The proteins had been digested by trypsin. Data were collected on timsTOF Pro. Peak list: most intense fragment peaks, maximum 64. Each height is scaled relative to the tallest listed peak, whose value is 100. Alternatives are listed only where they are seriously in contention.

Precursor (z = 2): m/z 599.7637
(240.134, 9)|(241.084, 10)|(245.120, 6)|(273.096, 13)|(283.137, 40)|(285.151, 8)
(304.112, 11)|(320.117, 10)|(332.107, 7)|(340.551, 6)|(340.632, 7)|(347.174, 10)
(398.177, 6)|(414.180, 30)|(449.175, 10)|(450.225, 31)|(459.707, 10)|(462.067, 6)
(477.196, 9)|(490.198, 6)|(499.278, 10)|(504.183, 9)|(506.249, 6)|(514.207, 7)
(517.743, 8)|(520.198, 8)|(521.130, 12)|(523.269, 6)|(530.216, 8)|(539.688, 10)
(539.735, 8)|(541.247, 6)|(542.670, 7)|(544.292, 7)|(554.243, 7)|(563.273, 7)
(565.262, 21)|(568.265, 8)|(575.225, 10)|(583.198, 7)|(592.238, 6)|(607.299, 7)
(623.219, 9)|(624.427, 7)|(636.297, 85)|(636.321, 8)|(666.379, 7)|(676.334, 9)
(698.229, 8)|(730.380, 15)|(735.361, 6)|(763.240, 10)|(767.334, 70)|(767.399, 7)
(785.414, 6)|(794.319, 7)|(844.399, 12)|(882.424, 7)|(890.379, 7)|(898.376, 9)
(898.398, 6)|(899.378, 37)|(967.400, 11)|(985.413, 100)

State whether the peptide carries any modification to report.
No modification to report.

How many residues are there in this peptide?
Residue count: 11.

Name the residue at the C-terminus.
That is arginine (R).

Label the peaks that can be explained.
y4 = 450.225, y5 = 565.262, y5 2+ = 283.137, y6 = 636.297, y7 = 767.334, y8 = 898.376, y9 = 985.413, y2-NH3 = 245.120, y9-H2O = 967.400, b4-H2O = 414.180

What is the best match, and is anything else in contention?
NVSMMADSTSR
Assignment confidence: very high
Lower-ranked matches: none close

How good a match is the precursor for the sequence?
+0.9 ppm, based on a calculated m/z of 599.7632.

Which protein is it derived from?
V-type proton ATPase catalytic subunit A (vma1, P31406), residues 351 to 361.

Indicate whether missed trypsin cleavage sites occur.
Missed cleavages: none.